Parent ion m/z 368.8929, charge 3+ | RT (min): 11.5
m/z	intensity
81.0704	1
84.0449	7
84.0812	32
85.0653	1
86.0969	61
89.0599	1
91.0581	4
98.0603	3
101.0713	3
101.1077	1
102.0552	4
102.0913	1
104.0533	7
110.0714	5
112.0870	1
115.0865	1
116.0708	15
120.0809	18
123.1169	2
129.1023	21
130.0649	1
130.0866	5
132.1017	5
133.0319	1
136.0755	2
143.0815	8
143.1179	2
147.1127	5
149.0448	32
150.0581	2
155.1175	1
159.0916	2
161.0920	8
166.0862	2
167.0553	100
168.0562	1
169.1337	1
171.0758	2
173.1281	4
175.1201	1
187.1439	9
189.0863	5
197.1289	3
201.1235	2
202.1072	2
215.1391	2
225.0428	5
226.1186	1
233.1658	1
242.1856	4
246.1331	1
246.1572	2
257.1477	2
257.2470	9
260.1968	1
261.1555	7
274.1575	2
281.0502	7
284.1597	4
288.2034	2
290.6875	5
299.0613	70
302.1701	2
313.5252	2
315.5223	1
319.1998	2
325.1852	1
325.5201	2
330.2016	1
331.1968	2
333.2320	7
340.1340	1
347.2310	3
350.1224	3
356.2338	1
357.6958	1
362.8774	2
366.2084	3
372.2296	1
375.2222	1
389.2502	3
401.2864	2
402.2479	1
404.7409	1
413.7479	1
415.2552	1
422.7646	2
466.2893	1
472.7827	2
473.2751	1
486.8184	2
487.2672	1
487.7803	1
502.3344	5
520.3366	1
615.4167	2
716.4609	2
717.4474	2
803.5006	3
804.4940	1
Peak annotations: y1+ +K (147.11), y2+ +N (261.16), y3+ +K (389.25), y4+ +L (502.33), y5+ +I (615.42), y6+ +T (716.46), y7+ +S (803.50), y7++ (402.25), b2+ +ST (189.09), b3+ +L (302.17), b8++ (422.76), y1-H2O+ (129.10), y1-NH3+ (130.09), y3-NH3+ (372.23), b2-H2O+ (171.08), b3-H2O+ (284.16), b8-H2O++ (413.75), a2+ (161.09), imm. K-NH3 (84.08), imm. L/I (86.10), imm. K (101.11)
Likeliest peptide: STLSTILKNK (0.99)
PTMs: none
Molecular formula: C48H89N13O16
Precursor mass error: +1.7 ppm
Source protein: Major centromere autoantigen B (CENPB, P07199)
Position in protein: 40-49
Order taken from the database: S1-T2

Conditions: The sample was obtained from Homo sapiens. Experimental condition: material: kidney tumour tissue; clinical group: renal cell carcinoma; extract: HLA class I immunopeptides (W6/32 immunoprecipitation); fraction: 3. Proteolytic digestion was not part of the sample preparation. Instrument used: Q Exactive HF.